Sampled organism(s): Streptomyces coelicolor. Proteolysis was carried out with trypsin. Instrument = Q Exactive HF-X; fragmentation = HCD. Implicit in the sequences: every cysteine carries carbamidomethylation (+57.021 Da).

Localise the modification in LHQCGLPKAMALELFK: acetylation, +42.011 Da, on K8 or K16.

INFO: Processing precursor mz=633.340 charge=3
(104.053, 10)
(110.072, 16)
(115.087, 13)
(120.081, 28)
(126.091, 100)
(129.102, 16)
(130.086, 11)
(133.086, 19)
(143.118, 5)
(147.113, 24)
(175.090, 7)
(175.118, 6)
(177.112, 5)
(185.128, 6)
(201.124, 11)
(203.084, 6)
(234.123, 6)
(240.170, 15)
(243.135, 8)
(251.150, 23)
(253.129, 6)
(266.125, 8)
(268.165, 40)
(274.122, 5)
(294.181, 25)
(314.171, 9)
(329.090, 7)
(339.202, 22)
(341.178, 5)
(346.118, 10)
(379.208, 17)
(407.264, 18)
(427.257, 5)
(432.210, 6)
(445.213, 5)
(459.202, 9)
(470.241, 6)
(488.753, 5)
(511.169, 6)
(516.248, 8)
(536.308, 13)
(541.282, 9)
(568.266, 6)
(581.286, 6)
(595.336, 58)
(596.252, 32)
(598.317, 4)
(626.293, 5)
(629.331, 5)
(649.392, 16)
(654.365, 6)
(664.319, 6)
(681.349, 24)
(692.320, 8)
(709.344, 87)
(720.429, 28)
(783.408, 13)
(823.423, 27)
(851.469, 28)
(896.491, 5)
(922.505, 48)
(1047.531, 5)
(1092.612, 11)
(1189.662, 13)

K8 bears the modification, and the peptide is LHQCGLPK(ac)AMALELFK. The modification must be on K8, not on K16, to fit y6+ at 720.429, y7+ at 851.469 and y8+ at 922.505.

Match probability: 99%
Peak labels: 126.09 is Imm-K(ac)-NH3 | 709.34 is b6+ | 595.34 is y10++ | 922.51 is y8+ | 268.17 is int(PK(ac)) | 720.43 is y6+ | 851.47 is y7+ | 120.08 is Imm-F | 294.18 is y2+ | 147.11 is y1+ | 681.35 is a6+ | 251.15 is b2+ | 339.20 is int(PK(ac)A) | 407.26 is y3+ | 379.21 is b3+ | 129.10 is y1-H2O+ | 649.39 is y5+ | 110.07 is Imm-H | 240.17 is int(PK(ac)-CO) | 1189.66 is y10+ | 536.31 is y4+ | 1092.61 is y9+ | 130.09 is y1-NH3+ | 104.05 is Imm-M | 346.12 is int(QCG) | 314.17 is int(ALE) | 541.28 is int(PK(ac)AMA) | 459.20 is int(QCGL) | 266.13 is int(HQ) | 692.32 is b6-NH3+ | 243.14 is int(LE) | 175.09 is int(AM-CO) | 581.29 is b10-NH3++ | 185.13 is int(AL) | 654.37 is int(PK(ac)AMAL) | 203.08 is int(AM) | 470.24 is int(PK(ac)AM) | 445.21 is int(MALE) | 1047.53 is b9+ | 143.12 is Imm-K(ac) | 427.26 is int(ALEL) | 488.75 is b8++ | 274.12 is int(AMA)